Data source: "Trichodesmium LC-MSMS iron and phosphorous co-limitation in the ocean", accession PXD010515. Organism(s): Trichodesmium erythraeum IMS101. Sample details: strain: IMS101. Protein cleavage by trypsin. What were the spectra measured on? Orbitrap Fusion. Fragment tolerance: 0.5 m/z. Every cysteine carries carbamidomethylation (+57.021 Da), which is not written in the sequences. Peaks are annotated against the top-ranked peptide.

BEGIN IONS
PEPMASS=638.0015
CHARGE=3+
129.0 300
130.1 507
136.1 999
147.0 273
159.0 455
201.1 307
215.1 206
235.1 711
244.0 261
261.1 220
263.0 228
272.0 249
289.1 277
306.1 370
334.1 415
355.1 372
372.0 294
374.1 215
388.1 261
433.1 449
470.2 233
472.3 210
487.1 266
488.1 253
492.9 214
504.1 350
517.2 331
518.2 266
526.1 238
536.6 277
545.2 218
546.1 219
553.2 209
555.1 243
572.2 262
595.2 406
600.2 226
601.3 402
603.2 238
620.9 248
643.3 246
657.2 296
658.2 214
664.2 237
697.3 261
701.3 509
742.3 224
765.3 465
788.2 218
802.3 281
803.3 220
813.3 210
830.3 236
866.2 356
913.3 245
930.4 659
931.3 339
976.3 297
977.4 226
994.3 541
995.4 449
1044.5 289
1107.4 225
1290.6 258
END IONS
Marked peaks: 129.0 (y1-H2O), 147.0 (y1), 159.0 (imm(W)), 306.1 (a2), 334.1 (b2), 388.1 (y3), 433.1 (b3), 504.1 (b4), 517.2 (y4), 545.2 (y10-H2O(2+)), 664.2 (y5), 765.3 (y6), 866.2 (y7), 976.3 (y9-H2O), 977.4 (y9-H2O M+1), 994.3 (y9), 1107.4 (y10)
What it could be:
1. WFVASTIIGATTM[Oxidation]EQLK (99%)
Modifications: oxidation on M13
Elemental formula: C87H138N20O26S
Error: +0.8 ppm
Bonds covered: 11 of 16
Source protein: Protein tas (Tery_2669, Q111G2)
Residues: 299-315
Residues whose order the peaks leave open: W1-F2, S5-I7, G9-A10, Q15-L16